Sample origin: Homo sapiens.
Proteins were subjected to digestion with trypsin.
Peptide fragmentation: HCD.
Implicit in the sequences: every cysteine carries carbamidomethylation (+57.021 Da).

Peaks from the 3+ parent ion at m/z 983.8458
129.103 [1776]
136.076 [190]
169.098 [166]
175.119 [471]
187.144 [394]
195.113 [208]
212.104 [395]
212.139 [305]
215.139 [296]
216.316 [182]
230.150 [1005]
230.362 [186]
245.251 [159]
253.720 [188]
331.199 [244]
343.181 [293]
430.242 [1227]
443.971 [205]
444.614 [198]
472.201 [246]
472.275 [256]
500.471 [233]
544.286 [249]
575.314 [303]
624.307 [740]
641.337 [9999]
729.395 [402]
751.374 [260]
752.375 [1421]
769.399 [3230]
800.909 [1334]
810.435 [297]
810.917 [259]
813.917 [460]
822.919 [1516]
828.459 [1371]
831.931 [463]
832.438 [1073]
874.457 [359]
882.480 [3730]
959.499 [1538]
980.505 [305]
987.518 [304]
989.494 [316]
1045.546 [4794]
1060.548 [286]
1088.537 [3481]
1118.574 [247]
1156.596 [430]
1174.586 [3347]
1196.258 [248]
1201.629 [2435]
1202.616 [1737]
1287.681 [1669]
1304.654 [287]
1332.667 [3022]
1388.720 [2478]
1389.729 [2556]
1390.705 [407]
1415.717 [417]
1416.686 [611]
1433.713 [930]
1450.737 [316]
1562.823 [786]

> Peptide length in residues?
A total of 26 residues.

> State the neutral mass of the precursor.
Take the m/z, subtract 1.00728, multiply what remains by 3, and you get 2948.516 Da.

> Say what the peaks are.
175.12,y(1)
430.24,y(4)
544.29,y(5)
641.34,y(6)
769.40,y(7)
882.48,y(8)
1045.55,y(9)
1174.59,y(10)
1287.68,y(11)
1388.72,y(12)
729.40,b(7)
828.46,b(8)
959.50,b(9)
1088.54,b(10)
1201.63,b(11)
1332.67,b(12)
1433.71,b(13)
831.93,b(15)++
624.31,y(6)-NH3
752.38,y(7)-NH3
1415.72,b(13)-H2O
1416.69,b(13)-NH3
822.92,b(15)-H2O++
1060.55,a(10)
169.10,PA internal
187.14,TI-CO internal
212.10,PN internal
212.14,TK-H2O internal
215.14,TI internal
230.15,TK internal
331.20,TKT internal
472.28,KTIE internal
136.08,imm. Y
1389.73,y(12) isotope

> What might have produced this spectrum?
VDVTSRAVMEIMTKTIEYLQPNPASR
Estimated confidence: very strong, 99%

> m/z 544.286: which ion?
The ion observed at m/z 544.286 is y(5). It represents the last 5 residues (NPASR), charge 1+.